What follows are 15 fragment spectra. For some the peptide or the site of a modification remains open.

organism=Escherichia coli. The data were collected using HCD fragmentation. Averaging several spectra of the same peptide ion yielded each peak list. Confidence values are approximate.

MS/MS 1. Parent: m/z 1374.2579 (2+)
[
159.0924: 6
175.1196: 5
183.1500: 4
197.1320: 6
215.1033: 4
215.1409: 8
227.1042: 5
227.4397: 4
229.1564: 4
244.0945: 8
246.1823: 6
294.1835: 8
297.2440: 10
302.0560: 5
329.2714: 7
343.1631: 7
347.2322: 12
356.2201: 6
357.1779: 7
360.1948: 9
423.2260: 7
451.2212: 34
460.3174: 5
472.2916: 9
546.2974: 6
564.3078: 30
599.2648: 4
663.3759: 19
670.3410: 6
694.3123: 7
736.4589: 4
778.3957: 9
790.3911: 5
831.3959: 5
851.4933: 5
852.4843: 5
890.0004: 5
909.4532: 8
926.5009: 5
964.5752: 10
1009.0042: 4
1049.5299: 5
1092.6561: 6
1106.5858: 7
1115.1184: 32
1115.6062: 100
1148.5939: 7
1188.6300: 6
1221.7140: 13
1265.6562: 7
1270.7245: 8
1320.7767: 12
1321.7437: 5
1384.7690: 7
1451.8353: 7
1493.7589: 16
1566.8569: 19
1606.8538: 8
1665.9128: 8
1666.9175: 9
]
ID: M[Oxidation]VVRQPLELVDMVEKLDLYITVK
Probability correct: 99%
Modifications: oxidation on M1
Backbone bonds with an ion: 13 of 22
Protein's organism: Escherichia coli
Identified fragments: y19-NH3++ (1115.1184) | y13 (1566.8569) | y10 (1221.7140) | y3 (347.2322) | y11 (1320.7767) | y8 (964.5752) | y14 13C (1666.9175) | y14 (1665.9128) | y12 (1451.8353) | internal LEL (356.2201) | y2 (246.1823) | y9 (1092.6561) | y7 (851.4933) | y7 13C (852.4843) | y15++ (890.0004) | y4 (460.3174) | y2-NH3 (229.1564) | y6 (736.4589)

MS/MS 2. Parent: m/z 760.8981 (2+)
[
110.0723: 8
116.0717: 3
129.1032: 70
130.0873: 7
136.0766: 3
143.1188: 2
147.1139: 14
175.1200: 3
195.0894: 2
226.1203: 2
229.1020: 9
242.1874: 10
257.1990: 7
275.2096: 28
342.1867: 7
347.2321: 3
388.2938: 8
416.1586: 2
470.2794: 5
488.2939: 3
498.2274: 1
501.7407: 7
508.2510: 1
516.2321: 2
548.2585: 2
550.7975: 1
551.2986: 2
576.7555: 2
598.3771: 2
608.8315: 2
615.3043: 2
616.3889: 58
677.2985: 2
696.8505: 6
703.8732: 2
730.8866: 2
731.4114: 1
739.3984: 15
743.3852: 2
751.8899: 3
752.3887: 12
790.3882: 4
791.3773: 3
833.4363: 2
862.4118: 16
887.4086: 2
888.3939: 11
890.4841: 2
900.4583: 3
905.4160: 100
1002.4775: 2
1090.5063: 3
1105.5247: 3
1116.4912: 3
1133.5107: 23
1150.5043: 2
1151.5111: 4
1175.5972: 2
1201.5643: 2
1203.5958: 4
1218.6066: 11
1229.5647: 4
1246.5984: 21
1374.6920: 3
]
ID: AYNR[Carbamyl]ELDPMIKK
Probability correct: 99%
Modifications: carbamylation on R4
Backbone bonds with an ion: 8 of 11
Protein's organism: Escherichia coli
Identified fragments: b7 (905.4160) | y1-H2O (129.1032) | y5 (616.3889) | y2 (275.2096) | b9 (1133.5107) | b10 (1246.5984) | y1 (147.1139) | p-NH3++ (752.3887) | b7-NH3 (888.3939) | a10 (1218.6066) | internal IK (242.1874) | internal PM (229.1020) | y3 (388.2938) | y2-H2O (257.1990) | y1-NH3 (130.0873) | b8++ (501.7407) | internal PMI (342.1867) | internal PMIK (470.2794) | b10-NH3 (1229.5647) | b6 (790.3882) | b9-NH3 (1116.4912) | b11 (1374.6920) | a9 (1105.5247) | immonium Y (136.0766) | p-H2O++ (751.8899) | b5 (677.2985) | b8 (1002.4775) | b7-H2O (887.4086) | b4 (548.2585) | y6 (731.4114)

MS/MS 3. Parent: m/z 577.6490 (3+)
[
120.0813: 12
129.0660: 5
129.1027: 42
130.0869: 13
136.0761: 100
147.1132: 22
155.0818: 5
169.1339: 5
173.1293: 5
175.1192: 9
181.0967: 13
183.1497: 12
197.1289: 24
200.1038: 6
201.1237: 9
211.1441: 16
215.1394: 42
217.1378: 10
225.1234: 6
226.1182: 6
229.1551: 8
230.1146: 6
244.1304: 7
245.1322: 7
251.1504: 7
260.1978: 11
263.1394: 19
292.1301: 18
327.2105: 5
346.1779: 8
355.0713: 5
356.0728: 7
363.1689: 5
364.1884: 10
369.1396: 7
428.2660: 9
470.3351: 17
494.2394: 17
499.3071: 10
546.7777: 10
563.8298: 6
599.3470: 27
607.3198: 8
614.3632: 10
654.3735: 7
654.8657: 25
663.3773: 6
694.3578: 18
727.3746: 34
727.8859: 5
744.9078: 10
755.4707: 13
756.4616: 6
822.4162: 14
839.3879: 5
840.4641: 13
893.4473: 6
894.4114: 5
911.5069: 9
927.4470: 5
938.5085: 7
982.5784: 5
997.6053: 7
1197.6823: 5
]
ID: ELYQAEGGKGVEPLIK
Probability correct: 99%
Modifications: none
Backbone bonds with an ion: 9 of 15
Identified fragments: immonium Y (136.0761) | y1-H2O (129.1027) | a2 (215.1394) | b14-H2O++ (727.3746) | y12++ (599.3470) | y13-NH3++ (654.8657) | y1 (147.1132) | internal YQ (292.1301) | y4 (470.3351) | internal PL (211.1441) | y1-NH3 (130.0869) | y7 (755.4707) | internal PL-CO (183.1497) | y2 (260.1978) | y14++ (744.9078) | y10++ (499.3071) | y13-H2O++ (654.3735) | y10 (997.6053) | b2-H2O (225.1234) | y7 13C (756.4616) | y11++ (563.8298) | internal QA (200.1038) | y13++ (663.3773) | y12 (1197.6823) | b14-H2O++ 13C (727.8859) | internal YQA (363.1689)

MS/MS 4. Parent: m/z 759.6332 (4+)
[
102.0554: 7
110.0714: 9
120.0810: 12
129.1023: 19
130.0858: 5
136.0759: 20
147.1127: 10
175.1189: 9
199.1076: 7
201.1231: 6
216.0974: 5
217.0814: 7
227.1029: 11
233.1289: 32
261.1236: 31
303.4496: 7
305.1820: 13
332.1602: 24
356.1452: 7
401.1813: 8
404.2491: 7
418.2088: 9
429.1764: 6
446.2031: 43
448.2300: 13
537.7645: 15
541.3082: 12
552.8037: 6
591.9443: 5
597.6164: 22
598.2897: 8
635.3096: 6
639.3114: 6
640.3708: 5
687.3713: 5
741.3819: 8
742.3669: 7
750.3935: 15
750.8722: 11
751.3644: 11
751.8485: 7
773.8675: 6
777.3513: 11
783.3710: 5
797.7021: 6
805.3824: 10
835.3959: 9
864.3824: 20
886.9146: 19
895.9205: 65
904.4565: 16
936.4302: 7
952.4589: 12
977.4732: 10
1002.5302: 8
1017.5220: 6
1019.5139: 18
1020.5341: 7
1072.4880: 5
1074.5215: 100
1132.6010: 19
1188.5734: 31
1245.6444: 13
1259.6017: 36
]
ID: VKNELSQYGILPEEW[Trp->Kynurenin]GGESQFVHVSAK
Probability correct: 90%
Modifications: oxidation to kynurenine on W15
Backbone bonds with an ion: 9 of 26
Protein's organism: Escherichia coli
Identified fragments: y16+++ (597.6164) | immonium Y (136.0759) | b10 (1132.6010) | y1-H2O (129.1023) | b9 (1019.5139) | y3 (305.1820) | y17++ (952.4589) | immonium F (120.0810) | y5 (541.3082) | y1 (147.1127) | immonium H (110.0714) | y9 (1002.5302) | internal PEE (356.1452) | y4 (404.2491) | b9 13C (1020.5341) | immonium E (102.0554) | y17+++ (635.3096) | y2-NH3 (201.1231) | y14-H2O++ (773.8675) | y6 (640.3708) | y1-NH3 (130.0858)

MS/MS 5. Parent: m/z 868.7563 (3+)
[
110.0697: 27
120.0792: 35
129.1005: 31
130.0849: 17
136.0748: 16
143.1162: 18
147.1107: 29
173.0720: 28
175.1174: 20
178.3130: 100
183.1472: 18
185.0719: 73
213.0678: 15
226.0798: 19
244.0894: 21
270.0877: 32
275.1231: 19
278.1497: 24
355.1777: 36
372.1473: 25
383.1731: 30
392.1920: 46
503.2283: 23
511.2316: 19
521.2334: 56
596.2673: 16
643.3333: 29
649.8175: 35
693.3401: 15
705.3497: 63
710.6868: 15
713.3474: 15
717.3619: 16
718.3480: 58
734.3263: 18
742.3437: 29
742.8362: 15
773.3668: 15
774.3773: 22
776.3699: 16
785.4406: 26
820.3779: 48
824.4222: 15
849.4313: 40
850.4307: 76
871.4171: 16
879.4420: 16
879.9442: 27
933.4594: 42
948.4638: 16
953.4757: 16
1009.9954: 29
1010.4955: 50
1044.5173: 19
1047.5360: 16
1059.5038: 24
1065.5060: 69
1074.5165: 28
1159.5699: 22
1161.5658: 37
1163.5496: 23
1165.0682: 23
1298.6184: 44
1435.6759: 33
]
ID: [Formyl]-C[Carbamidomethyl]VGIQNEQLVHHDIIDAIENMK
Probability correct: 99%
Modifications: formylation on the N-terminus and carbamidomethylation on C1
Backbone bonds with an ion: 12 of 21
Protein's organism: Escherichia coli
Identified fragments: y18-NH3++ (1065.5060) | y6 (705.3497) | y12++ (718.3480) | y4 (521.2334) | y17++ 13C (1010.4955) | y7 (820.3779) | y3 (392.1920) | y11 (1298.6184) | y8 (933.4594) | y10 (1161.5658) | y11++ (649.8175) | y12 (1435.6759) | b2-H2O (270.0877) | y1-H2O (129.1005) | y17++ (1009.9954) | y1 (147.1107) | immonium H (110.0697) | y15-NH3++ (879.9442) | internal QNE (372.1473) | y2 (278.1497) | y4-H2O (503.2283) | internal NE (244.0894) | internal NE-H2O (226.0798) | internal HH (275.1231) | y1-NH3 (130.0849) | y15-H2O++ (879.4420) | y14++ (824.4222)

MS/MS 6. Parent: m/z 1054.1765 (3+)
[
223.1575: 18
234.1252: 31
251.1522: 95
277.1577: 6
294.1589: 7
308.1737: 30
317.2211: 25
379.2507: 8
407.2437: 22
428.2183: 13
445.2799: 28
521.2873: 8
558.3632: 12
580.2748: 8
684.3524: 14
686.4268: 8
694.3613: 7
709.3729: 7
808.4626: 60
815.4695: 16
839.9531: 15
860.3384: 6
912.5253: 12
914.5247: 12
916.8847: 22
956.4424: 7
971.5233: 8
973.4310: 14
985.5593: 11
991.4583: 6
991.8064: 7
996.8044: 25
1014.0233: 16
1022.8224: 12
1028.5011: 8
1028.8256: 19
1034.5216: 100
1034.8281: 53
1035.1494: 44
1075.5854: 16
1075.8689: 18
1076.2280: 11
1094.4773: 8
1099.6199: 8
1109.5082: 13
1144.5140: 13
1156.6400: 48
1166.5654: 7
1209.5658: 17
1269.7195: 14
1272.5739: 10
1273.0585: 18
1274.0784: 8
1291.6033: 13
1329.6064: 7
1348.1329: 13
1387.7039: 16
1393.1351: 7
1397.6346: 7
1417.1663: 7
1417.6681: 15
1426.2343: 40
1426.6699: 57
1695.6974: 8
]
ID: IHGVNYSISSAC[Carbamidomethyl]ATSAHC[Dioxidation]IGNAVEQIQLGK
Probability correct: 99%
Modifications: carbamidomethylation on C12 and dioxidation on C18
Backbone bonds with an ion: 13 of 29
Protein's organism: Escherichia coli
Identified fragments: b2 (251.1522) | y11 (1156.6400) | b3 (308.1737) | y4 (445.2799) | y3 (317.2211) | b4 (407.2437) | a2 (223.1575) | y13-NH3 (1387.7039) | y7 (815.4695) | b6 (684.3524) | y12 (1269.7195) | internal AVEQ (428.2183) | y5 (558.3632) | b12-NH3 (1272.5739) | y6 (686.4268) | b5 (521.2873) | y10 (1099.6199) | a4 (379.2507) | internal HGV (294.1589)

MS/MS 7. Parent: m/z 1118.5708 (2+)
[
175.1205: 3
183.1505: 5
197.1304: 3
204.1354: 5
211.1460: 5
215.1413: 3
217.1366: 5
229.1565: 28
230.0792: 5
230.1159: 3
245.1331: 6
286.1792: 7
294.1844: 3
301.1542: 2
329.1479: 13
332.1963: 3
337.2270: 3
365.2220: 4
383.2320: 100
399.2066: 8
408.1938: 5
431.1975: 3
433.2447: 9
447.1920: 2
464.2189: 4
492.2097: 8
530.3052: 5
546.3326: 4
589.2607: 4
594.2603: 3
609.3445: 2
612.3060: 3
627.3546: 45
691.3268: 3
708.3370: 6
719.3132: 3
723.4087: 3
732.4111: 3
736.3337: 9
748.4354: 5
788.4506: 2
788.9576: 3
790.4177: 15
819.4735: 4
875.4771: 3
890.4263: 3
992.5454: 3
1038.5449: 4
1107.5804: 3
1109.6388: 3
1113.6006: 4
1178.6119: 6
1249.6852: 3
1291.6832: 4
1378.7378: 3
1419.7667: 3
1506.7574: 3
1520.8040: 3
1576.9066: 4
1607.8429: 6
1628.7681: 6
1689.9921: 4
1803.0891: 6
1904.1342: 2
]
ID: LDLDTASS[Methyl]QLADDVYEVVLR
Probability correct: 90%
Modifications: methylation on S8
Backbone bonds with an ion: 8 of 19
Protein's organism: Escherichia coli
Identified fragments: y10 (1178.6119) | y14 (1607.8429) | y11 (1291.6832) | y1 (175.1205) | y9 (1107.5804) | y13 (1520.8040) | y12 (1419.7667) | y8 (992.5454)

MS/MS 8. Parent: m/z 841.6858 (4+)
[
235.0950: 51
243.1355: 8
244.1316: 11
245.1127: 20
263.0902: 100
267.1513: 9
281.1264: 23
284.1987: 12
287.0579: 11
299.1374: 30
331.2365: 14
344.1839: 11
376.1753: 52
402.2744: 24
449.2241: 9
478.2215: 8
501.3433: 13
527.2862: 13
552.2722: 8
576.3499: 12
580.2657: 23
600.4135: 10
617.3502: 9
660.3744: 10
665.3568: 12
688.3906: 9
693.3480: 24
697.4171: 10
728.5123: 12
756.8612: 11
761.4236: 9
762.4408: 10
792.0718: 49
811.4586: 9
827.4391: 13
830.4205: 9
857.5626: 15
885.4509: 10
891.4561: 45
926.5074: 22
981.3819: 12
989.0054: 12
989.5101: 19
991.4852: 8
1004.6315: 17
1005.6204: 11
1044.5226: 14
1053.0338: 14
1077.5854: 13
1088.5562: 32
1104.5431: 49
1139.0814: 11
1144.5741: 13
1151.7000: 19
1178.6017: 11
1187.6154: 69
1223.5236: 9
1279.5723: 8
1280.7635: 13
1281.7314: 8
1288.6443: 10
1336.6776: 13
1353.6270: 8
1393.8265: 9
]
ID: AALEMFKPGEYDLVLLDIQLPDMTGLDISR
Probability correct: 60%
Identified fragments: y10 (1104.5431) | y16-H2O++ (891.4561) | y9-H2O (989.5101) | y2-H2O (244.1316) | y6 (660.3744) | y7 (761.4236) | b15-H2O++ (830.4205)

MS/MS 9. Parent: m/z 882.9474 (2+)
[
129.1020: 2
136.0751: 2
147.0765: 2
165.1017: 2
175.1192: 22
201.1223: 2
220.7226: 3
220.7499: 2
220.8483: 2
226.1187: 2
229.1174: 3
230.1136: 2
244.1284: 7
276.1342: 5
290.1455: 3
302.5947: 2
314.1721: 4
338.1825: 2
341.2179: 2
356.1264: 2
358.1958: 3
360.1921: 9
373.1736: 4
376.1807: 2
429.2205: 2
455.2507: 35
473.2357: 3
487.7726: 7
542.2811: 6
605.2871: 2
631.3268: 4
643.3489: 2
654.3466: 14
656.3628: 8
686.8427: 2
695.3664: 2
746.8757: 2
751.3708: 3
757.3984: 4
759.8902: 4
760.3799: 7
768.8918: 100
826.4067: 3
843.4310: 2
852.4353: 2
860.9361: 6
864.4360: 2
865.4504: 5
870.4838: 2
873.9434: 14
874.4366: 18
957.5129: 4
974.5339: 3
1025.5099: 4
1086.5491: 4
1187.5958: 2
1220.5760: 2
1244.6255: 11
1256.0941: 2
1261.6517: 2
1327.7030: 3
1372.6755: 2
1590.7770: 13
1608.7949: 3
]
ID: LDFQGTESLNTLRDR
Probability correct: 99%
Modifications: none
Backbone bonds with an ion: 6 of 14
Protein's organism: Escherichia coli
Identified fragments: y13++ (768.8918) | y1 (175.1192) | p-NH3++ (874.4366) | p-H2O++ (873.9434) | b14 (1590.7770) | y11-NH3 (1244.6255) | y13-NH3++ (760.3799) | y8++ (487.7726) | internal FQ (276.1342) | y6-NH3 (757.3984) | y8-NH3 (957.5129) | y13-H2O++ (759.8902) | y11++ (631.3268) | y9-NH3 (1086.5491) | b2 (229.1174) | y8 (974.5339) | y2 (290.1455) | y14++ (826.4067) | y3-NH3 (429.2205) | y7-NH3 (870.4838) | y11 (1261.6517) | a2 (201.1223) | y5-NH3 (643.3489) | y12-NH3++ (686.8427) | y10-NH3 (1187.5958) | y12-NH3 (1372.6755)

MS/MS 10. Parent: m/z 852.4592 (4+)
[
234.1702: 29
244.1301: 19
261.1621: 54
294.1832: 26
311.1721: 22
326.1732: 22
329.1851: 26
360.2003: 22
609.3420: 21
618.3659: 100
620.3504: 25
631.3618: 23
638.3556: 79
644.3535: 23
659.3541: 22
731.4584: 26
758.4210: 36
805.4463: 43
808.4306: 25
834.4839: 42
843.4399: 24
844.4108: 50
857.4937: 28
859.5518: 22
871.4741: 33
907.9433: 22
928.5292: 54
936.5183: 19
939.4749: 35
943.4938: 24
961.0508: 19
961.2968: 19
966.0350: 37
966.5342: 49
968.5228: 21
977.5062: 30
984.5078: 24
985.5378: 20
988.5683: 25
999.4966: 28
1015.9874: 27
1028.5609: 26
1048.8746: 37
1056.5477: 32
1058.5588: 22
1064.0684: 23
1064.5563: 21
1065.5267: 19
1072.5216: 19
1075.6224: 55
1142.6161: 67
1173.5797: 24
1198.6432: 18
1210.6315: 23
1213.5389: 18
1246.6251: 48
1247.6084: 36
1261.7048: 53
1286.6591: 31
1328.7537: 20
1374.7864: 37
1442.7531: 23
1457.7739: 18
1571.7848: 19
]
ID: GIPVRERLLLS[HexNAc]EAC[Carbamidomethyl]PLILDYHVALDNAR
Probability correct: 90%
Modifications: an N-acetylhexosamine on S11 and carbamidomethylation on C14
Backbone bonds with an ion: 8 of 27
Protein's organism: Escherichia coli
Identified fragments: y14++ (805.4463) | y7 (758.4210) | y11 (1286.6591) | y10 (1173.5797) | y23++ (1442.7531) | y9 (1058.5588) | y3 (360.2003) | y6 (659.3541)

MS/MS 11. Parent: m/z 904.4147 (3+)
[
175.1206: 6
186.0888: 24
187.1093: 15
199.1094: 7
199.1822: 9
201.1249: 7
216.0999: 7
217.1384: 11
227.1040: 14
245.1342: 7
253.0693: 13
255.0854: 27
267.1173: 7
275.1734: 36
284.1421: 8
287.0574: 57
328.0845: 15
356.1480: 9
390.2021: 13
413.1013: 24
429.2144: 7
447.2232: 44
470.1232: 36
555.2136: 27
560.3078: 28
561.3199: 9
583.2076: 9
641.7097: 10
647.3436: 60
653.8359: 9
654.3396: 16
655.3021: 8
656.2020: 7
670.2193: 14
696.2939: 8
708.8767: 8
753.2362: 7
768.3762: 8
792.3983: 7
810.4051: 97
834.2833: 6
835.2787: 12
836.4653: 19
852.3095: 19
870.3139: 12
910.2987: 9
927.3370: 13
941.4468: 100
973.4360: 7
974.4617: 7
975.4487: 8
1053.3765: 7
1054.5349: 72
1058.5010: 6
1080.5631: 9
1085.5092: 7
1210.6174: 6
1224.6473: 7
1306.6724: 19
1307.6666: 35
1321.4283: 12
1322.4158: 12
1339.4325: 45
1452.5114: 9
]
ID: EIRNTCTYC[Carbamidomethyl]SVGCGLLMYSLGDGAK
Probability correct: 90%
Modifications: carbamidomethylation on C9
Backbone bonds with an ion: 9 of 24
Protein's organism: Escherichia coli
Identified fragments: y9 (941.4468) | y8 (810.4051) | y10 (1054.5349) | y7 (647.3436) | y5 (447.2232) | y3 (275.1734) | y6 (560.3078) | internal SV (187.1093) | y4 (390.2021) | internal LM-CO (217.1384) | y6 13C (561.3199) | internal NT (216.0999) | internal LM (245.1342) | y8-H2O (792.3983) | y12 (1224.6473) | y5-H2O (429.2144) | y2-NH3 (201.1249)

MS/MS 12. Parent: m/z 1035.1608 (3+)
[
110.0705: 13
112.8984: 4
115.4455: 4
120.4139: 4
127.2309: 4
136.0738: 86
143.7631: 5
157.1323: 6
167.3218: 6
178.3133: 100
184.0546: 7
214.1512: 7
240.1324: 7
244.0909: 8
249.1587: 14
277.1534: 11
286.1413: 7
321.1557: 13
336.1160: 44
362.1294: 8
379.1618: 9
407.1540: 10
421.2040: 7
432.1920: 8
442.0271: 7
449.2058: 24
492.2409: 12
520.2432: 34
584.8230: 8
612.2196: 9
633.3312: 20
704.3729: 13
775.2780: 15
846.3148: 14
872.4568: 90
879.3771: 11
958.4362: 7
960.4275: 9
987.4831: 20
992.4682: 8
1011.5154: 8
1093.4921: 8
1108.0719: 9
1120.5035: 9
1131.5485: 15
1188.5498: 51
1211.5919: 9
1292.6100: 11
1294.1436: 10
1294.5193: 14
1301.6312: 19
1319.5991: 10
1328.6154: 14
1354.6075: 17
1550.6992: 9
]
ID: GDYLAYSEEEHPVALQLGGSDPAALAQCAK
Probability correct: 90%
Modifications: none
Backbone bonds with an ion: 13 of 29
Protein's organism: Escherichia coli
Identified fragments: y9 (872.4568) | immonium Y (136.0738) | y13 (1188.5498) | b3 (336.1160) | b5 (520.2432) | b4 (449.2058) | y10 (987.4831) | y6 (633.3312) | y14 (1301.6312) | y12 (1131.5485) | internal YL-CO (249.1587) | b11 (1294.5193) | immonium H (110.0705) | y3 (321.1557) | y7 (704.3729) | a5 (492.2409) | b25++ (1292.6100) | internal YL (277.1534) | b26-NH3++ (1319.5991) | y4-NH3 (432.1920) | b17++ (958.4362) | a4 (421.2040) | internal PAA (240.1324)

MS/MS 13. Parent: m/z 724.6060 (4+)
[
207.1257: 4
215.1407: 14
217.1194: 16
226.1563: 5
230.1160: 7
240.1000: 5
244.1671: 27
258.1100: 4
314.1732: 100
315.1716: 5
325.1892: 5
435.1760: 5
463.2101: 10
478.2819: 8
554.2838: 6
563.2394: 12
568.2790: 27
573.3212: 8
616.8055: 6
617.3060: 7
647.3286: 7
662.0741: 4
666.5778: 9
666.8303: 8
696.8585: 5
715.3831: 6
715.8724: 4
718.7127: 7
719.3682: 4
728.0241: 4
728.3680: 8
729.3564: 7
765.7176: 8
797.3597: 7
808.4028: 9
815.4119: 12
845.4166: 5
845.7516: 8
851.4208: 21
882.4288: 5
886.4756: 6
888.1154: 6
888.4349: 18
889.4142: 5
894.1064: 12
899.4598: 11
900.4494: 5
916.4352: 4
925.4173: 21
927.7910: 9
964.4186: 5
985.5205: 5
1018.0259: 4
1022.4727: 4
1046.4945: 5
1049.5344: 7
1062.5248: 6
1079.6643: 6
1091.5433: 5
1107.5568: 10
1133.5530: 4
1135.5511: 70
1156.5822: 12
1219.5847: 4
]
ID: LTQEQ[Deamidated]LDNFRQEVHGNGLSSYPHPK
Probability correct: 60%
Other candidates: LTQEQLDNFRQ[Deamidated]EVHGNGLSSYPHPK (confidence 15%); LTQ[Deamidated]EQLDNFRQEVHGNGLSSYPHPK (confidence 10%)
The fragments leave the site open.
Protein's organism: Escherichia coli
Identified fragments under the best match: y2 (244.1671) | b2 (215.1407) | y11 (1156.5822) | y7 (815.4119) | y6 (728.3680) | y20+++ (765.7176) | y4 (478.2819) | y12++ (647.3286) | y9 (985.5205) | y2-H2O (226.1563) | y19++ (1091.5433) | y13++ (696.8585) | b3-H2O (325.1892) | y19+++ (728.0241)

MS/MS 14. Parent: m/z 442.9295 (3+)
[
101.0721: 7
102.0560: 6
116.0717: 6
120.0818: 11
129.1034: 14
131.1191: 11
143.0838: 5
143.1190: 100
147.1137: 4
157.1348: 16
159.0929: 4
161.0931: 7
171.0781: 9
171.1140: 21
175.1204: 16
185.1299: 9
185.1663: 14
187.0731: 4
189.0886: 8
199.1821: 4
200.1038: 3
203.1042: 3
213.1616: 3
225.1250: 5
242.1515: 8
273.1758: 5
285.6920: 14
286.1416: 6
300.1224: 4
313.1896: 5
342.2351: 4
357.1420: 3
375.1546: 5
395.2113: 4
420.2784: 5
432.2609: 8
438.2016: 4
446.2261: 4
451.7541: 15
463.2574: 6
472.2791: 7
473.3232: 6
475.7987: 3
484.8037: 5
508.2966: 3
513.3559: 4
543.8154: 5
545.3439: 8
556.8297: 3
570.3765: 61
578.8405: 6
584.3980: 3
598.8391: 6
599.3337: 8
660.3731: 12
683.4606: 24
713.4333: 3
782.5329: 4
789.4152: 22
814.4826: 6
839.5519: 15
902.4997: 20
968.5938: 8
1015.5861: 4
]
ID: GISTEGVLPGKLR
Probability correct: 99%
Modifications: none
Backbone bonds with an ion: 8 of 12
Protein's organism: Escherichia coli
Identified fragments: a2 (143.1190) | y5 (570.3765) | y6 (683.4606) | b2 (171.1140) | y1 (175.1204) | y8 (839.5519) | y5++ (285.6920) | internal VL-CO (185.1663) | internal ST-H2O (171.0781) | internal ST (189.0886) | y9 (968.5938) | internal ST-CO (161.0931) | immonium E (102.0560) | y11++ (578.8405) | y4 (473.3232) | internal EGV (286.1416) | internal STEG (375.1546) | y8++ (420.2784) | y9++ (484.8037) | y7 (782.5329) | internal EG (187.0731) | y6++ (342.2351) | y9-H2O++ (475.7987) | internal VL (213.1616)

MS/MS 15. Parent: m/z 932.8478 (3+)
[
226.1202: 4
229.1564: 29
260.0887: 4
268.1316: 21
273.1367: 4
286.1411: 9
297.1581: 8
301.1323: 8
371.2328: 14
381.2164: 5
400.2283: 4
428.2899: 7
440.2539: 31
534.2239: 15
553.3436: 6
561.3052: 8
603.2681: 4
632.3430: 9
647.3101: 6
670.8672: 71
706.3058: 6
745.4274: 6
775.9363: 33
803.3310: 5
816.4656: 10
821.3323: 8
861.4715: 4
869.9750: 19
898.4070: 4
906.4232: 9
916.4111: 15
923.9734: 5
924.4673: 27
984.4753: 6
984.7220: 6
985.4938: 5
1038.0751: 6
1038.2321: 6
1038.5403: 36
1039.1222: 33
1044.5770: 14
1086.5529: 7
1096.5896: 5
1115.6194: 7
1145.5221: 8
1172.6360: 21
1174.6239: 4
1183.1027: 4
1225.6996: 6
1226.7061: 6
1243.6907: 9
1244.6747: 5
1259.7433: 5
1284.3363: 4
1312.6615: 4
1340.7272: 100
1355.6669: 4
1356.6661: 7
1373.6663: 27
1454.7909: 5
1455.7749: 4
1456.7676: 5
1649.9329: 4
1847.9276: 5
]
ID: M[Oxidation]RIEVTIAKTSPLPAGAIDALAGELSR
Probability correct: 90%
Modifications: oxidation on M1
Backbone bonds with an ion: 10 of 26
Protein's organism: Escherichia coli
Identified fragments: y14 (1340.7272) | y14++ (670.8672) | y16++ (775.9363) | internal TSP-H2O (268.1316) | y12 (1172.6360) | y18++ (869.9750) | y10 (1044.5770) | y8 (816.4656) | y6 (632.3430) | internal TSP (286.1411) | y5 (561.3052) | internal PAGA (297.1581) | y11 (1115.6194) | y7 (745.4274) | internal PAG (226.1202) | y18-NH3++ (861.4715)